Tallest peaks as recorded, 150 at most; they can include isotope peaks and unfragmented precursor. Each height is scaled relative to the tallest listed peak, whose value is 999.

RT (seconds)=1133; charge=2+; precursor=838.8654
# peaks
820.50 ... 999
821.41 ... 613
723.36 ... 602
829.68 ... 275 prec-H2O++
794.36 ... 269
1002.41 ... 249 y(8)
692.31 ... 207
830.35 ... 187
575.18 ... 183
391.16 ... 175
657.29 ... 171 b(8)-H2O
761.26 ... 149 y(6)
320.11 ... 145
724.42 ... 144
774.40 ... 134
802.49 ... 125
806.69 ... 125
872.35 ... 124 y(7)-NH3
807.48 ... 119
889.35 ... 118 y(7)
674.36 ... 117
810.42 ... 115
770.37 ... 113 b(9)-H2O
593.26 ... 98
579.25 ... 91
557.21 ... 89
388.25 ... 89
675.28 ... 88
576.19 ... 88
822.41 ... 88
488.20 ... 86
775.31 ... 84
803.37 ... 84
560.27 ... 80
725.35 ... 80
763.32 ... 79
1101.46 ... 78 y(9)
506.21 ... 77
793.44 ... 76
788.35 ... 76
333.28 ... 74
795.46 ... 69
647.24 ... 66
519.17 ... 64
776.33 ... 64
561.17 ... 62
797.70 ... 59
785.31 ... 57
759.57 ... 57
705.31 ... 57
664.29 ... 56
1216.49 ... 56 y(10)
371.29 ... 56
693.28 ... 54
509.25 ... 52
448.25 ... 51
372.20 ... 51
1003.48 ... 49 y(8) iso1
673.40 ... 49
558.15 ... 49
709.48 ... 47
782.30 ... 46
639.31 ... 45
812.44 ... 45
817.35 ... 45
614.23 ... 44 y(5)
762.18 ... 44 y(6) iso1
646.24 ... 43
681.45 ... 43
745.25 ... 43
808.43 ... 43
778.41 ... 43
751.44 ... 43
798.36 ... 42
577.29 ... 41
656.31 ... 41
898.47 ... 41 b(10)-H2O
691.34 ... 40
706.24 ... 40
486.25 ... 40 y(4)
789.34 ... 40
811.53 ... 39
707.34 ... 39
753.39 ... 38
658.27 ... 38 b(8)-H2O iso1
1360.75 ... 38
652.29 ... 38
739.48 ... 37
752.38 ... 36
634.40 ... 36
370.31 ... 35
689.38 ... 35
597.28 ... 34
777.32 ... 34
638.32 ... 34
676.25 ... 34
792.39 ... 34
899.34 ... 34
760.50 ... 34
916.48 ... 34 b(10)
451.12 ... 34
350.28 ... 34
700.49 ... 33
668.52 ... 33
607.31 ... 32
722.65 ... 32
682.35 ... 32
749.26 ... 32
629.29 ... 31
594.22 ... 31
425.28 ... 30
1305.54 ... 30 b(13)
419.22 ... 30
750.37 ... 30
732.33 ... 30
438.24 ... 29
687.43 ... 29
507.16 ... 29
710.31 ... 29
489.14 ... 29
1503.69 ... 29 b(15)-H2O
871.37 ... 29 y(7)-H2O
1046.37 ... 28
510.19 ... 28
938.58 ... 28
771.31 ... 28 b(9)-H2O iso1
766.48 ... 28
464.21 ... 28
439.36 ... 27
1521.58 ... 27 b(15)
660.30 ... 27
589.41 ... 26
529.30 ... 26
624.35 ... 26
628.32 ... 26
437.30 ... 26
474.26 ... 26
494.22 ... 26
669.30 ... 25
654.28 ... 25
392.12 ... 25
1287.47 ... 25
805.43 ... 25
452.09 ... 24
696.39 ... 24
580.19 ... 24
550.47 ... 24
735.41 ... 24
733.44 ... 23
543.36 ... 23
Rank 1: TGTGGSDVLQM(ox)QNSEH
Confidence: firm, 99%
Chemical formula: C65H105N21O29S
Error: +3.3 ppm
Explained intensity: 16%
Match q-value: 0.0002
Precursor neutral mass: 1675.716 Da
Peptide ends: one end was not made by the enzyme
Residues the ladder does not order: T1-S6, S14-E15

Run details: Setup: Orbitrap Fusion ETD, CID. MS2 resolution: low (0.5 m/z tolerance). No biological sample was used; the peptides were synthesised.